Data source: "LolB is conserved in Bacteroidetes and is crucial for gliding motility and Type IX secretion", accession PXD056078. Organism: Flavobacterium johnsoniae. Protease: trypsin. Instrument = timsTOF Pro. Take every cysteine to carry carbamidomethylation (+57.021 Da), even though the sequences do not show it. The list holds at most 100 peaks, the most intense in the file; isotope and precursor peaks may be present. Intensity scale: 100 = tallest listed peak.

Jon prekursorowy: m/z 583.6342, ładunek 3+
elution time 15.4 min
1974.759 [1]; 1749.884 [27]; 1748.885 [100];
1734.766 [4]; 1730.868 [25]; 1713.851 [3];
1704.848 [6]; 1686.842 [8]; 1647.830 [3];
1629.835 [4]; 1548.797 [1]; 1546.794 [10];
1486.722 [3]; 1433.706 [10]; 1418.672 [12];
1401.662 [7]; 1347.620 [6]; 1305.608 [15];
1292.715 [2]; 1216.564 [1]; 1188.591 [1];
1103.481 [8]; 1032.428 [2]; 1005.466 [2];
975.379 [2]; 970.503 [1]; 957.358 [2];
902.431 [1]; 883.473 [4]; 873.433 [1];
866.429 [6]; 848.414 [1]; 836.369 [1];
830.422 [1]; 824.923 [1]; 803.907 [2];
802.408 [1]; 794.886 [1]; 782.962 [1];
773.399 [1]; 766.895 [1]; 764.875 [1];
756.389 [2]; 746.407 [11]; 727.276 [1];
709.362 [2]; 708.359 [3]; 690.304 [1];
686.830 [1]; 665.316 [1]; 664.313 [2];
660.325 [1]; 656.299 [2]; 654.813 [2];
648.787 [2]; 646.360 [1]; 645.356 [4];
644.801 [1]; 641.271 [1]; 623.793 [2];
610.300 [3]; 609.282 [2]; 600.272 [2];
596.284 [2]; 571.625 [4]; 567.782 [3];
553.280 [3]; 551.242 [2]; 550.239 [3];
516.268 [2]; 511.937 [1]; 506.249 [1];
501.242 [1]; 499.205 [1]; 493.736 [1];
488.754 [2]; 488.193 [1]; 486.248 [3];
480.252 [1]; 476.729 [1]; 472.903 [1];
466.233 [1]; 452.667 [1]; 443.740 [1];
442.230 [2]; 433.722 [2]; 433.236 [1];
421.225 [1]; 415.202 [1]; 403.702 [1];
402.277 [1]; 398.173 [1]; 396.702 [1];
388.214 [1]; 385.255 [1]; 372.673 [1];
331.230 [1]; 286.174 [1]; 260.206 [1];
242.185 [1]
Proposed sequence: TTLKGDYSHTNEAIAK (prob. 0.99)
Calculated monoisotopic mass: 1747.8741 Da
Mass error: +3.8 ppm
Backbone bonds with an ion: 10 of 15
Protein match: Polyketide cyclase / dehydrase and lipid transport (SAMN05444388_102329, A0A1M5J055)
Residues: 279-294
Species: Flavobacterium johnsoniae
Precursor neutral mass: 1747.881 Da
Identified fragments:
- 331.23: y(3)
- 402.28: y(4)
- 433.24: y(8)-18^2+
- 433.72: b(8)^2+
- 442.23: y(8)^2+
- 493.74: b(9)-17^2+
- 516.27: y(14)^3+
- 644.80: y(12)-17^2+
- 645.36: y(6)
- 646.36: y(6) isotope
- 708.36: y(13)-18^2+
- 746.41: y(7)
- 848.41: b(8)-18
- 866.43: b(8)
- 883.47: y(8)
- 970.50: y(9)
- 1305.61: y(12)
- 1347.62: b(12)
- 1418.67: b(13)
- 1433.71: y(13)
- 1546.79: y(14)
- 1629.84: y(15)-18
- 1647.83: y(15)
- 1748.89: prec
- 1749.88: prec isotope